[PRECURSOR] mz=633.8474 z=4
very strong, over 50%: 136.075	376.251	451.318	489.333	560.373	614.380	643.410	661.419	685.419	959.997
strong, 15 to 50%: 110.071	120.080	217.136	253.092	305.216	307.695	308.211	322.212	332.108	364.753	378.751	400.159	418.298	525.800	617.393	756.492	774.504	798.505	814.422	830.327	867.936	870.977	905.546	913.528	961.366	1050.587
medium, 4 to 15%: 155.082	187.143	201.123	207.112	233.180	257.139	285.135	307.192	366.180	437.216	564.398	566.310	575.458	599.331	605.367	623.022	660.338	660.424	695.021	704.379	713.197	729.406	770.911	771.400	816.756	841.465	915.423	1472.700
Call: [TMTpro]-AIATLMSDEVFHDIAYK[TMTpro] [0.99]
PTMs: a TMTpro tag on the N-terminus and a TMTpro tag on K17 | Molecular formula: C103[13C]14H184N22[15N]4O33S | Calculated mass: 2531.3591 Da | Precursor error: +0.6 ppm | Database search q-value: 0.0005 | Protein match: Electrogenic sodium bicarbonate cotransporter 1 (SLC4A4, Q9Y6R1) | Taxon: Homo sapiens | Neutral mass: 2531.360 Da
Peak annotations: 451.318 [y1] | 560.373 [b3] | 661.419 [b4] | 136.075 [Y immonium] | 643.410 [b4-H2O] | 614.380 [y2] | 376.251 [b1] | 685.419 [y3] | 489.333 [b2] | 959.997 [b15^2] | 774.504 [b5] | 110.071 [H immonium] | 1050.587 [y6] | 867.936 [b13^2] | 525.800 [y6^2] | 913.528 [y5] | 332.108 [int(SDE)] | 814.422 [y11^2] | 253.092 [int(HD)] | 798.505 [y4] | 120.080 [F immonium] | 305.216 [tag ion] | 307.695 [y2^2] | 756.492 [b5-H2O] | 905.546 [b6] | 400.159 [int(FHD)] | 257.139 [int(FH-CO)] | 599.331 [y7^2] | 285.135 [int(FH)] | 704.379 [y9-H2O^2] | 437.216 [int(HDIA)]

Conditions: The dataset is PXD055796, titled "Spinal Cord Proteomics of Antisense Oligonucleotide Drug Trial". The sample originates from Homo sapiens. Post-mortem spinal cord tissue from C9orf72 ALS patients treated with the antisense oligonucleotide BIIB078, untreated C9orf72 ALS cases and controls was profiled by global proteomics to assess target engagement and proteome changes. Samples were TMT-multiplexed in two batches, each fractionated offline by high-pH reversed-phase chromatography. Recorded for this sample: run type: fraction series; material: spinal cord tissue; extract: high-pH reversed-phase peptide fraction; fraction: 06. The proteins underwent trypsin digestion. MS instrument: Orbitrap Astral | fragmentation: HCD.